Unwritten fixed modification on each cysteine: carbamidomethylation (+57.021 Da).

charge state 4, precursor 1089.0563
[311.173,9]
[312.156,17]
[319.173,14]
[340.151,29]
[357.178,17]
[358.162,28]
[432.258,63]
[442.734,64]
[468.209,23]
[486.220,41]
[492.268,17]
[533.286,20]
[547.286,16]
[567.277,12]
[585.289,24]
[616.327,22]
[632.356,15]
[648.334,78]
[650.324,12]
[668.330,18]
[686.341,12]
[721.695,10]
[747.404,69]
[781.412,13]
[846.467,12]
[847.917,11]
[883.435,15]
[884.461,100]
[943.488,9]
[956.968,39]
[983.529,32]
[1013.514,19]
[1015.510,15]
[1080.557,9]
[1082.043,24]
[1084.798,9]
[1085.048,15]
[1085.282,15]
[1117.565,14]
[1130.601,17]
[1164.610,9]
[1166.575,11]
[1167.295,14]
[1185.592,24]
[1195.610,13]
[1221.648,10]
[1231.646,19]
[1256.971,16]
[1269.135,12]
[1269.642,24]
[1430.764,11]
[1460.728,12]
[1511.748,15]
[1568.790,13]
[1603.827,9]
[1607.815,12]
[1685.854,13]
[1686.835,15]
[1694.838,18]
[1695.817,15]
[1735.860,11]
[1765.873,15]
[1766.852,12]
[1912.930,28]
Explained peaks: 319.173 y3, 432.258 y4, 547.286 y5, 648.334 y6, 747.404 y7, 884.461 y8, 442.734 y8(2+), 983.529 y9, 492.268 y9(2+), 1130.601 y10, 1231.646 y11, 616.327 y11(2+), 1460.728 y13, 1694.838 y15, 847.917 y15(2+), 1765.873 y16, 883.435 y16(2+), 1912.930 y17, 956.968 y17(2+), 1013.514 y18(2+), 1082.043 y19(2+), 721.695 y19(3+), 1117.565 y20(2+), 1195.610 y22(2+), 1269.135 y23(2+), 1511.748 y28(2+), 1185.592 y33(3+), 1256.971 y35(3+), 358.162 b3, 486.220 b4, 585.289 b5, 686.341 b6, 1430.764 b13, 1164.610 b22(2+), 1685.854 b31(2+), 1269.642 b35(3+), 340.151 b3-H2O, 468.209 b4-H2O, 567.277 b5-H2O, 668.330 b6-H2O, 781.412 b7-H2O, 1084.798 parent-NH3(4+), 357.178 int. EVQ, 632.356 int. PQHLVG, 1085.048 parent-NH3(4+) isotope
Rank 1: EEVQVTLGPQHLVGETVFGVAHIFASFNDTFVHVTDLSGR
Posterior probability: 99%
Other possibilities: n/a
Elemental formula: C197H298N52O60
Precursor mass error: +2.2 ppm
Matched intensity: 82%
Residues whose order the peaks leave open: E1-V3, G8-L12, G14-V17, G19-V20, S26-F27, N28-D29, S38-R40

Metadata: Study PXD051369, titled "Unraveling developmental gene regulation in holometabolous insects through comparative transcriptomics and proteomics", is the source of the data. This sample is of Bombyx mori origin. Sample details: material: whole animal; time: pupa, day 3 post-pupation; stage: pupa. Digest: trypsin. Mass spectrometer Orbitrap Exploris 480, fragmentation HCD.